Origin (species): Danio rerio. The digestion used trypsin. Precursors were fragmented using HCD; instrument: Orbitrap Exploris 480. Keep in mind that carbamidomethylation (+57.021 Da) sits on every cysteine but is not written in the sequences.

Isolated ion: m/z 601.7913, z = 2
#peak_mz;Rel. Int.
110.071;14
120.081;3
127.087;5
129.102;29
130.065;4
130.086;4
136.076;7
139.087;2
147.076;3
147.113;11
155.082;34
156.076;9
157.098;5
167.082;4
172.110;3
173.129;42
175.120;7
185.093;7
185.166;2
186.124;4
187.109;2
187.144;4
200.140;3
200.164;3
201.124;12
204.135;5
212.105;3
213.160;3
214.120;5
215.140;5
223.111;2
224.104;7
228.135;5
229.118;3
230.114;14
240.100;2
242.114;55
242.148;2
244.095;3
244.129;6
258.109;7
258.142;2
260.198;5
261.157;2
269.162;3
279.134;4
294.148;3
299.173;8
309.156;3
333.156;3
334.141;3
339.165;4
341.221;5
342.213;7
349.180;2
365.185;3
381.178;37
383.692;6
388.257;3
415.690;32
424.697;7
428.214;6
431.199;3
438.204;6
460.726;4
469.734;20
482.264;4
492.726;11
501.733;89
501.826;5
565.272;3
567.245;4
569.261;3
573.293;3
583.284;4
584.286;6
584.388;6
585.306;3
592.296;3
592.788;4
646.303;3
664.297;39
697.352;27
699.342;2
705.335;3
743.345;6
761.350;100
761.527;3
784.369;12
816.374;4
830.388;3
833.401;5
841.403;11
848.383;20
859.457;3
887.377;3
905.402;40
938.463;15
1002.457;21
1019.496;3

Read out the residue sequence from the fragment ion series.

Precursor m/z = 601.7913, charge = 2+, neutral mass = 1201.568 Da.

y-ion ladder, read starting at the C-terminus, from H2O plus a proton (19.018):
y1 147.113: +128.095 = K
y2 204.135: +57.022 = G
y4 438.204: +234.069 = a gap that fits M(+15.99) + S (order open)
y5 567.245: +129.041 = E
y6 664.297: +97.052 = P
y7 761.350: +97.053 = P
y8 848.383: +87.033 = S
y9 905.402: +57.019 = G
y10 1002.457: +97.055 = P
Gap between the last y ion and the whole peptide (MH+): 200.12 = a gap that fits L/I + S, or T + V (order open)

The steps fix [200.12]PGSPPE[234.069]GK, where a mass stands for residues that they leave open.

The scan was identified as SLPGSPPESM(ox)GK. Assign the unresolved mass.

- SL: calculated 200.116, observed 200.12
- SM(ox): calculated 234.067, observed 234.069
The whole peptide comes to 1201.565 Da, against 1201.568 measured.

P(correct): 99%
Ion assignments:
- y1, 147.113
- y2, 204.135
- y4, 438.204
- y5, 567.245
- y6, 664.297
- y7, 761.350
- y7²⁺, 381.178
- y8, 848.383
- y8²⁺, 424.697
- y9, 905.402
- y10, 1002.457
- y10²⁺, 501.733
- b2, 201.124
- y1-H2O, 129.102
- y1-NH3, 130.086
- y2-H2O, 186.124
- y2-NH3, 187.109
- y3-NH3, 334.141
- y7-CH4SO, 697.352
- y7-H2O, 743.345
- y7-CH4SO²⁺, 349.180
- y8-H2O²⁺, 415.690
- y9-CH4SO, 841.403
- y10-CH4SO, 938.463
- y10-CH4SO²⁺, 469.734
- y10-H2O²⁺, 492.726
- a2, 173.129
- p-H2O²⁺, 592.788
- PG-CO internal, 127.087
- PG internal, 155.082
- SP-CO internal, 157.098
- SP-H2O internal, 167.082
- SP internal, 185.093
- PGS-H2O internal, 224.104
- PGS internal, 242.114
- PGSP internal, 339.165